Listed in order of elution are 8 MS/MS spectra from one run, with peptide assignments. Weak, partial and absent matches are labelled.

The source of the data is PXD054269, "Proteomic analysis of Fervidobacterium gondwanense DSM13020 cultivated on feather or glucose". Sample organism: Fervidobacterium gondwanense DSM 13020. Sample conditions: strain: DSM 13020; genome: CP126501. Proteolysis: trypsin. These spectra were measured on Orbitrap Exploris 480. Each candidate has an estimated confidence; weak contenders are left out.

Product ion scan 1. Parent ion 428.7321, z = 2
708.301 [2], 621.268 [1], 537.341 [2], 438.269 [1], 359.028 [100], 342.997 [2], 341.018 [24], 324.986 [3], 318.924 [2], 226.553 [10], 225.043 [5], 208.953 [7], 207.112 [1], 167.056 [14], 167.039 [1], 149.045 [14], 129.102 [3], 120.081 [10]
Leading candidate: DGFVYKK [highly likely]
Annotation:
708.301 [2] ?, 621.268 [1] ?, 537.341 [2] y4+, 438.269 [1] y3+, 359.028 [100] ?, 342.997 [2] ?, 341.018 [24] ?, 324.986 [3] ?, 318.924 [2] ?, 226.553 [10] ?, 225.043 [5] ?, 208.953 [7] ?, 207.112 [1] ?, 167.056 [14] ?, 167.039 [1] ?, 149.045 [14] ?, 129.102 [3] y1-H2O+, 120.081 [10] F immonium

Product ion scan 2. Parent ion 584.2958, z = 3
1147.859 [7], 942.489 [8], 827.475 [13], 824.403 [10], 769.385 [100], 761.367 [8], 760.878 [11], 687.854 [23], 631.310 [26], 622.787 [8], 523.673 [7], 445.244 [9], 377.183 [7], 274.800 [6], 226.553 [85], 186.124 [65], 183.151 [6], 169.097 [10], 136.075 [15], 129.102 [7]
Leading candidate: NVYLNEEERKEATR [highly likely]
Annotation:
1147.859 [7] ?, 942.489 [8] ?, 827.475 [13] ?, 824.403 [10] ?, 769.385 [100] y12++, 761.367 [8] ?, 760.878 [11] y12-NH3++, 687.854 [23] y11++, 631.310 [26] y10++, 622.787 [8] ?, 523.673 [7] ?, 445.244 [9] y7++, 377.183 [7] b3+, 274.800 [6] ?, 226.553 [85] ?, 186.124 [65] a2+, 183.151 [6] ?, 169.097 [10] ?, 136.075 [15] Y immonium, 129.102 [7] ?

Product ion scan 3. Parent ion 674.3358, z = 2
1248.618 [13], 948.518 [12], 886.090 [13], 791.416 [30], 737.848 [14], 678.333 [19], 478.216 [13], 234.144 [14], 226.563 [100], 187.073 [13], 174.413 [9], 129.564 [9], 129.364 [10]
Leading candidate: VGEDGVITVEDSK [highly likely]
Annotation:
1248.618 [13] ?, 948.518 [12] ?, 886.090 [13] ?, 791.416 [30] y7+, 737.848 [14] ?, 678.333 [19] y6+, 478.216 [13] y4+, 234.144 [14] y2+, 226.563 [100] ?, 187.073 [13] ?, 174.413 [9] ?, 129.564 [9] ?, 129.364 [10] ?

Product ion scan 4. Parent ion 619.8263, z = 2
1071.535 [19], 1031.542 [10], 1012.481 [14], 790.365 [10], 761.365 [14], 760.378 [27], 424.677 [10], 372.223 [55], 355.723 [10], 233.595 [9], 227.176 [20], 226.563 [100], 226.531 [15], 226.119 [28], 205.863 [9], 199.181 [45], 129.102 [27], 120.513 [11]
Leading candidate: IISSGM[+15.9949]YVPQK [about even]
Annotation:
1071.535 [19] ?, 1031.542 [10] ?, 1012.481 [14] y9+, 790.365 [10] ?, 761.365 [14] ?, 760.378 [27] ?, 424.677 [10] ?, 372.223 [55] y3+, 355.723 [10] ?, 233.595 [9] ?, 227.176 [20] b2+, 226.563 [100] ?, 226.531 [15] ?, 226.119 [28] ?, 205.863 [9] ?, 199.181 [45] a2+, 129.102 [27] y1-H2O+, 120.513 [11] ?

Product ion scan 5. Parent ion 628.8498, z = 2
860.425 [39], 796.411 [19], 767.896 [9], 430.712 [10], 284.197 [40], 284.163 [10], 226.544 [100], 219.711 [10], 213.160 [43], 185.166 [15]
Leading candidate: VIAIPSVM[+15.9949]GEPK [highly likely]
Annotation:
860.425 [39] y8+, 796.411 [19] ?, 767.896 [9] ?, 430.712 [10] y8++, 284.197 [40] b3+, 284.163 [10] int. PSV, 226.544 [100] ?, 219.711 [10] ?, 213.160 [43] b2+, 185.166 [15] a2+

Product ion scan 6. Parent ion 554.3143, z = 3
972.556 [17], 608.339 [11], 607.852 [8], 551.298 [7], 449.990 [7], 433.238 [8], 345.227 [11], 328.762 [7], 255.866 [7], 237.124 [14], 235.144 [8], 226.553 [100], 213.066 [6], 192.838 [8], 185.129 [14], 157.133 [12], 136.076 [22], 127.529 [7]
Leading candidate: IAYVLEAEKLADAVR [highly likely]
Annotation:
972.556 [17] y9+, 608.339 [11] ?, 607.852 [8] y11++, 551.298 [7] y10++, 449.990 [7] ?, 433.238 [8] ?, 345.227 [11] y3+, 328.762 [7] ?, 255.866 [7] ?, 237.124 [14] ?, 235.144 [8] ?, 226.553 [100] ?, 213.066 [6] ?, 192.838 [8] ?, 185.129 [14] b2+, 157.133 [12] a2+, 136.076 [22] Y immonium, 127.529 [7] ?

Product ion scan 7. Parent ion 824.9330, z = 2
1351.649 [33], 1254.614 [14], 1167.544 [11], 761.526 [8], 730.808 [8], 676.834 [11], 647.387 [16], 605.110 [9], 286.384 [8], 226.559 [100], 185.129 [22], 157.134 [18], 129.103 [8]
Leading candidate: AIIPSEDEFPYVIR [highly likely]
Annotation:
1351.649 [33] y11+, 1254.614 [14] y10+, 1167.544 [11] ?, 761.526 [8] ?, 730.808 [8] ?, 676.834 [11] ?, 647.387 [16] y5+, 605.110 [9] ?, 286.384 [8] ?, 226.559 [100] ?, 185.129 [22] b2+, 157.134 [18] a2+, 129.103 [8] ?

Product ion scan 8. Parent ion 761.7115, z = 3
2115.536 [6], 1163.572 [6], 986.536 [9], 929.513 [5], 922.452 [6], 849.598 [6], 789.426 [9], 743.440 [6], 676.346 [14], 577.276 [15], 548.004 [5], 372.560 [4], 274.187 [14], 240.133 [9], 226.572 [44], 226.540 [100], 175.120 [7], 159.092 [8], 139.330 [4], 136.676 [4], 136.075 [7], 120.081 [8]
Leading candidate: VSALMGFESVVNEMIVGMDVR [highly likely]
Annotation:
2115.536 [6] ?, 1163.572 [6] y10+, 986.536 [9] ?, 929.513 [5] ?, 922.452 [6] b9+, 849.598 [6] ?, 789.426 [9] y7+, 743.440 [6] ?, 676.346 [14] y6+, 577.276 [15] y5+, 548.004 [5] ?, 372.560 [4] ?, 274.187 [14] y2+, 240.133 [9] b3-H2O+, 226.572 [44] ?, 226.540 [100] ?, 175.120 [7] y1+, 159.092 [8] ?, 139.330 [4] ?, 136.676 [4] ?, 136.075 [7] ?, 120.081 [8] F immonium